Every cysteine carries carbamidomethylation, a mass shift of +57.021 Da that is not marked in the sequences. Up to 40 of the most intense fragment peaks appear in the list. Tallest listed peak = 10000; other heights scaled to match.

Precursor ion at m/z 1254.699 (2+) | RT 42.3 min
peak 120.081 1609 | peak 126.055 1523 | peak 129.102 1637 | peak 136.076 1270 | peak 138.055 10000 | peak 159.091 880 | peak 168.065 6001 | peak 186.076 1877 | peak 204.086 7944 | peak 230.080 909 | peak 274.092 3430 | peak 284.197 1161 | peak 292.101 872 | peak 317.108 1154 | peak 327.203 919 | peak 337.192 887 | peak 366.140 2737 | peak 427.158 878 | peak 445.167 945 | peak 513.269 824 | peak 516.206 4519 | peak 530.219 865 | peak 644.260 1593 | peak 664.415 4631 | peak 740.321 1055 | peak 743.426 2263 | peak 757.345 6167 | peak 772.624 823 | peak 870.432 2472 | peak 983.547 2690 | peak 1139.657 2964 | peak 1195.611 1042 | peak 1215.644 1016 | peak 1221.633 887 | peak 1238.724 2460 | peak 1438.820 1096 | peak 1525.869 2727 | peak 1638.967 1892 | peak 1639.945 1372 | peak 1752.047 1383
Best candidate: [+43.0058]-ADSQAQLLLSTVVGVFTAPGLHLK (confidence 85%)
Mods: carbamylation on the N-terminus; Formula: C113H186N30O34; Calculated mass: 2507.3748 Da; Intensity explained: 43%; From protein: Angiotensinogen (AGT, P01019); Protein positions: 188-211; Measured neutral mass: 2507.383 Da; Order not shown by the fragments: A1-D2, S10-V12, G14-A18, P19-K24
Fragment matches:
757.345	b7
664.415	y6
516.206	b5
1139.657	y11
1525.869	y15
870.432	b8
1238.724	y12
1638.967	y16
129.102	y1-H2O
120.081	imm(F)
644.260	b6
1752.047	y17
317.108	b3
740.321	b7-NH3
445.167	b4
230.080	b2
427.158	b4-H2O

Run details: This one is from Homo sapiens. Experimental condition: material: serum; clinical group: HLA-conferred type 1 diabetes risk; time: time of delivery. Proteolysis was carried out with trypsin. Instrument used: Q Exactive HF. Fragmentation used: HCD.